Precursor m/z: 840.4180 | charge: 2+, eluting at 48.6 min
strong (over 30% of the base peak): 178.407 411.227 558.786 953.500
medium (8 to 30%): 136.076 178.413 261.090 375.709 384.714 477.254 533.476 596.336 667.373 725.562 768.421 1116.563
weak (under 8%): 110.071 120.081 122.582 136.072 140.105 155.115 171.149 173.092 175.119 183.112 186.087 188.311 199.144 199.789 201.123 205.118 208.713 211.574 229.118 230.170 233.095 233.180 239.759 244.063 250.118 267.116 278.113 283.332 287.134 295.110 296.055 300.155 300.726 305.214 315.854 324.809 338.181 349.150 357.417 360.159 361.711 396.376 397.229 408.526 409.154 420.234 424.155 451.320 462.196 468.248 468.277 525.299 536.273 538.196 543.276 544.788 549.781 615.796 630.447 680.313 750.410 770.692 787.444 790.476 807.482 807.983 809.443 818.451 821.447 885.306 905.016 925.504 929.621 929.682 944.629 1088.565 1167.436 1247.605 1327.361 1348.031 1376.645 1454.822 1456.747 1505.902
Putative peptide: (+304.21)-YGAATANYMEVVS - confident
Modifications: a TMTpro tag on the N-terminus | Molecular formula: C68[13C]7H115N15[15N]2O24S | Monoisotopic mass: 1678.8197 Da | Error: +1.0 ppm | Bonds covered: 10 of 12 | Species: Homo sapiens | Observed mass: 1678.821 Da | Residues whose order the peaks leave open: A6-N7, V12-S13
Fragment ions: 205.12: y2; 468.28: b1; 525.30: b2; 596.34: b3; 667.37: b4; 768.42: b5; 953.50: b7; 1116.56: b8; 1247.61: b9; 1376.65: b10; 750.41: b5-18; 821.45: b6-18; 925.50: a7; 1088.57: a8; 287.13: internal-TAN; 349.15: internal-ANY; 360.16: internal-MEV; 409.15: internal-NYM; 424.16: internal-YME; 538.20: internal-NYME; 136.08: immonium Y; 305.21: intact tag

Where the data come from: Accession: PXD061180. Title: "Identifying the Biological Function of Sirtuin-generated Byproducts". Taxon: Homo sapiens. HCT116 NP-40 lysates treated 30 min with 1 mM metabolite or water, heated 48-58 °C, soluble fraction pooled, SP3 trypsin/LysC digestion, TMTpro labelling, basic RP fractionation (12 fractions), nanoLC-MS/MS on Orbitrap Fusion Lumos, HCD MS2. Recorded for this sample: strain: HCT116; material: cell lysate; extract: soluble fraction after 48-58 °C heat gradient; multiplexed treatments: water control, O-acetyl-ADP-ribose, ADP-ribose, nicotinamide, NAD, AMP (1 mM each). Proteolysis: trypsin. Acquisition: HCD on Orbitrap Fusion Lumos.